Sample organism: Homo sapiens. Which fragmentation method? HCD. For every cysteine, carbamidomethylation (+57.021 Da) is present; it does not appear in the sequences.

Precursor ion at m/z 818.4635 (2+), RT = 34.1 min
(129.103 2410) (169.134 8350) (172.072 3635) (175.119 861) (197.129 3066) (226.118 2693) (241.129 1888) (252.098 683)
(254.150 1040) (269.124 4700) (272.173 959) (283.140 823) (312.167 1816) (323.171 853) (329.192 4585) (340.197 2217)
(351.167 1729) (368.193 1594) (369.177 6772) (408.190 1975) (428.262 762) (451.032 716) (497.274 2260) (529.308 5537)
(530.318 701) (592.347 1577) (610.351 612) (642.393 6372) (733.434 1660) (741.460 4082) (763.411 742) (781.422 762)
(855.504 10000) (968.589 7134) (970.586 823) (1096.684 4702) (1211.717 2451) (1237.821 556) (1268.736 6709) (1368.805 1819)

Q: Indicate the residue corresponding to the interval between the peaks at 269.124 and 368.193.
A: Gap 99.069: valine (V), residue mass 99.068.

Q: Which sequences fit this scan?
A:
1) GNPVGDKLNVITVGPR: confident, 99%

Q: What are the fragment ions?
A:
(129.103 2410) [n/a] (169.134 8350) [internal PV-CO] (172.072 3635) [b2+] (175.119 861) [y1+] (197.129 3066) [internal PV] (226.118 2693) [n/a] (241.129 1888) [a3+] (252.098 683) [b3-NH3+]
(254.150 1040) [internal PVG] (269.124 4700) [b3+] (272.173 959) [y2+] (283.140 823) [n/a] (312.167 1816) [y3-NH3+] (323.171 853) [n/a] (329.192 4585) [y3+] (340.197 2217) [a4+]
(351.167 1729) [b4-NH3+] (368.193 1594) [b4+] (369.177 6772) [internal PVGD] (408.190 1975) [b5-NH3+] (428.262 762) [y4+] (451.032 716) [n/a] (497.274 2260) [internal PVGDK] (529.308 5537) [y5+]
(530.318 701) [n/a] (592.347 1577) [n/a] (610.351 612) [internal PVGDKL] (642.393 6372) [y6+] (733.434 1660) [n/a] (741.460 4082) [y7+] (763.411 742) [b8-H2O+] (781.422 762) [b8+]
(855.504 10000) [y8+] (968.589 7134) [y9+] (970.586 823) [n/a] (1096.684 4702) [y10+] (1211.717 2451) [y11+] (1237.821 556) [n/a] (1268.736 6709) [y12+] (1368.805 1819) [n/a]